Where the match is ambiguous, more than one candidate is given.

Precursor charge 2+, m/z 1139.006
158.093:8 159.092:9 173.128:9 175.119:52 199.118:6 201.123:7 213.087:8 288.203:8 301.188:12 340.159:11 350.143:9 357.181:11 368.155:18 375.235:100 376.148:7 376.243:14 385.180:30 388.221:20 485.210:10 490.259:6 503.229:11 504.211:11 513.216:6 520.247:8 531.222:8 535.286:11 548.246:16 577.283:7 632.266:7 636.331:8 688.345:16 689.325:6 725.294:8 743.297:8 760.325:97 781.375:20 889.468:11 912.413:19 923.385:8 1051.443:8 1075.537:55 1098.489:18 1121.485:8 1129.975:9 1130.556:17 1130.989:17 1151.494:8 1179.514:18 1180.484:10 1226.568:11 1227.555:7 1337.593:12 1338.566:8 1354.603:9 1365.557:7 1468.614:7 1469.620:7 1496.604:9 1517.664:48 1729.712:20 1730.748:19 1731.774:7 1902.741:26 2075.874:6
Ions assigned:
175.119	y1
288.203	y2
375.235	y3
490.259	y4
577.283	y5
781.375	y7
912.413	y8
1098.489	y9
1226.568	y10
1354.603	y11
1517.664	y12
199.118	b1
385.180	b3
548.246	b4
760.325	b6
923.385	b7
1051.443	b8
1179.514	b9
1365.557	b10
1496.604	b11
1902.741	b15
158.093	y1-NH3
1337.593	y11-NH3
368.155	b3-NH3
531.222	b4-NH3
743.297	b6-NH3
357.181	a3
520.247	a4
1468.614	a11
1129.975	parent-H2O++
173.128	internal-SI-CO
201.123	internal-SI
213.087	internal-PD
376.148	internal-YPD
632.266	internal-PDYQQ
159.092	W immonium
1469.620	a11 isotope
First choice: (+42.01)-RGEYPDYQQWMGFSDSIR [0.90]
Mods: acetylation on the N-terminus | Formula: C101H141N27O32S | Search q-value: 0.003 | Observed mass: 2275.997 Da | Order taken from the database: G2-E3, P5-D6, G12-F13

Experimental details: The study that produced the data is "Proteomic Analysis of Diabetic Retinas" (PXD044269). organism=Mus musculus. The study asks how diabetes changes the retinal proteome and O-glycoproteome in mice. Retinas from streptozotocin-induced diabetic and vehicle-treated control mice were taken 12 weeks after injection and analysed by global GeLC-MS/MS proteomics, with a separate O-glycan enriched workflow. Recorded for this sample: strain: C57BL/6J; material: retina; extract: global proteome (no glycan enrichment). Protease used: trypsin. The instrument was LTQ Orbitrap Velos, and the fragmentation method was HCD.